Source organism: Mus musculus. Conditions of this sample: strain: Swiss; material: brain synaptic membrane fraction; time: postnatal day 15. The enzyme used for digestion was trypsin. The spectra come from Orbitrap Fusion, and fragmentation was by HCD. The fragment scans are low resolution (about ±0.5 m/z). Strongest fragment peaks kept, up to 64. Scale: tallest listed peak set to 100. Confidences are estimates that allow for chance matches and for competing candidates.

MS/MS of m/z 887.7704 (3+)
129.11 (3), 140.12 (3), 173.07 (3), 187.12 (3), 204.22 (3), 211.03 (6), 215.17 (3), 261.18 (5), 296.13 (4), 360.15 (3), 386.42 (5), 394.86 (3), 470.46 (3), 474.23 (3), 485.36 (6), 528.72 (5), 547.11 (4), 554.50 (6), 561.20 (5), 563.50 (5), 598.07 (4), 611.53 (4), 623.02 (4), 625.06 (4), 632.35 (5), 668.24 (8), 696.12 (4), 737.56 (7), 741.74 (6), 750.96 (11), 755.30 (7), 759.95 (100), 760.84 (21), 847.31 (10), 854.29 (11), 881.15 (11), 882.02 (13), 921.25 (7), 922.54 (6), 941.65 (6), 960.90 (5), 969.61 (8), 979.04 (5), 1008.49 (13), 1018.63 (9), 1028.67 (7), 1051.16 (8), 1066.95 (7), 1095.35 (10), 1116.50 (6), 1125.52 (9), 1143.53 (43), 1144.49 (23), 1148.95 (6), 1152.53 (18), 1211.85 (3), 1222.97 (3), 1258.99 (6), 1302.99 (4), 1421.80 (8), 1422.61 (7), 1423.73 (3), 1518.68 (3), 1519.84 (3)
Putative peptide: DSRLPVSVDSSPPTAGSSSTTASNVNK [firm, 99%]
Formula: C108H181N33O45
Calculated monoisotopic mass: 2660.2889 Da
Precursor mass error: +0.2 ppm
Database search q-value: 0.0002
Neutral mass: 2660.289 Da
Labelled peaks:
mz,ion
129.11,y1-H2O
261.18,y2
360.15,y3
474.23,y4
485.36,b9++
528.72,b10++
561.20,y5
632.35,y6
668.24,b6
750.96,y16-H2O++
759.95,y16++
847.31,y18++
854.29,b8
882.02,prec-H2O+++
921.25,y9
969.61,b9
1008.49,y10
1051.16,b22++
1095.35,y11 or y23++
1125.52,b11-H2O
1143.53,b11
1144.49,b11 13C
1152.53,y12
1518.68,y16
1519.84,y16 13C